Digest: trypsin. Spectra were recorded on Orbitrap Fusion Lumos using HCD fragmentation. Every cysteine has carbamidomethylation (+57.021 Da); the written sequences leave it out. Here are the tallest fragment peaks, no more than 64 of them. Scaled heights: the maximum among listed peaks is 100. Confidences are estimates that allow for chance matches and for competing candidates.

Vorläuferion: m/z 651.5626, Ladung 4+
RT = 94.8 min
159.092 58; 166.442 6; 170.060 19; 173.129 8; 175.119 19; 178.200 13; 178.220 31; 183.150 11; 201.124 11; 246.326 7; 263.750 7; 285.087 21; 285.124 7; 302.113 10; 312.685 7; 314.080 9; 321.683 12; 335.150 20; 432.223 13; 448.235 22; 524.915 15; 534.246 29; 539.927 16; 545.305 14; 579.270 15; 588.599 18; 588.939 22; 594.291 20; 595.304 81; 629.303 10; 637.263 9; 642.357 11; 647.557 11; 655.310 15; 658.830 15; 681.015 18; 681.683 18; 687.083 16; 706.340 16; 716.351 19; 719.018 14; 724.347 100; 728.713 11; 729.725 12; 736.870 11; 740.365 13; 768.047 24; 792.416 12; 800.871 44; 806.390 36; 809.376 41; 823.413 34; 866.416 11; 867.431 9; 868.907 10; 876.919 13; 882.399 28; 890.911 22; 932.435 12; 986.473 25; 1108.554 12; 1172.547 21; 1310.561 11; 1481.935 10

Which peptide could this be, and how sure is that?
WDFDNRPHILHGEYVEFICR
Posterior probability: 0.99
Next best: none close

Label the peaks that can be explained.
175.119 = y(1) | 335.150 = y(2) | 448.235 = y(3) | 595.304 = y(4) | 724.347 = y(5) | 823.413 = y(6) | 986.473 = y(7) | 1172.547 = y(9) | 655.310 = y(10)++ | 719.018 = y(17)+++ | 768.047 = y(18)+++ | 806.390 = y(19)+++ | 302.113 = b(2) | 432.223 = b(10)+++ | 716.351 = b(11)++ | 809.376 = b(13)++ | 539.927 = b(13)+++ | 890.911 = b(14)++ | 706.340 = y(5)-H2O | 876.919 = y(14)-NH3++ | 800.871 = b(13)-NH3++ | 882.399 = b(14)-NH3++ | 159.092 = W immonium

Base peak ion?
Peak at m/z 724.347, assigned y(5): the last 5 residues (EFICR), charge 1+.

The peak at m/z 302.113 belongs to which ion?
The peak at m/z 302.113 is assigned to b(2), which represents the first 2 residues (WD), charge 1+.

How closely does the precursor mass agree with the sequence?
The m/z should be 651.5617 in theory, so the error is +1.4 ppm.